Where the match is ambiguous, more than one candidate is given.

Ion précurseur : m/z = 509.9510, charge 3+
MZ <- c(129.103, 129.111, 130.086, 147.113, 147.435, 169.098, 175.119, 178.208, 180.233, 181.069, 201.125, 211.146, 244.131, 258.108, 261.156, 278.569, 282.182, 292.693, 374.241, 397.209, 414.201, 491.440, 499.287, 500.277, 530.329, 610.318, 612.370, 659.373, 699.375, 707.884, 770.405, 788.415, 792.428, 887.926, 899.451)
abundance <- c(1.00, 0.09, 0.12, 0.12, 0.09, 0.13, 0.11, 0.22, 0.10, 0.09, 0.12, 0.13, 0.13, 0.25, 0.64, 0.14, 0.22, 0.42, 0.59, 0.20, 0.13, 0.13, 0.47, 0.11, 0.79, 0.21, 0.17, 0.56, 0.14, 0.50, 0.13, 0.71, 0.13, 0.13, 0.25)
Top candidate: IKQELQEEGVLNK - firm
Calculated mass: 1526.8304 Da; Error: +0.5 ppm; Share of listed intensity explained: 68%; Bond coverage: 9 of 12; Protein match: Uncharacterized protein LOC113504432 (LOC113504432, A0A7E5WQ88); Organism: Trichoplusia ni; Stretches of unproven order: K2-E4, G9-V10
Fragment matches: 129.103 = y1-H2O | 530.329 = y5 | 788.415 = y7 | 261.156 = y2 | 374.241 = y3 | 659.373 = y6 | 707.884 = y12 2+ | 499.287 = b4 | 899.451 = y8-NH3 | 258.108 = internal-QE | 612.370 = b5 | 244.131 = y2-NH3 | 770.405 = y7-H2O | 147.113 = y1 | 130.086 = y1-NH3

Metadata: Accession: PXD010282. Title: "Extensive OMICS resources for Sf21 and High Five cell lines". Organisms in this study: Spodoptera frugiperda and Trichoplusia ni. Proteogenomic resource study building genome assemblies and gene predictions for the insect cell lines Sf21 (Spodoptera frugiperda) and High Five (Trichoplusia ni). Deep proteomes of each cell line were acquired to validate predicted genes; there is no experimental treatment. Experimental condition: strain: High Five; material: cells; extract: tryptic peptides, high pH reversed-phase prefractionated; method: MaxQuant Andromeda peak list, HCD FTMS. The digesting enzyme was trypsin. These are deconvoluted peaks, so an ion of higher charge, the precursor included, can appear at its 1+ m/z.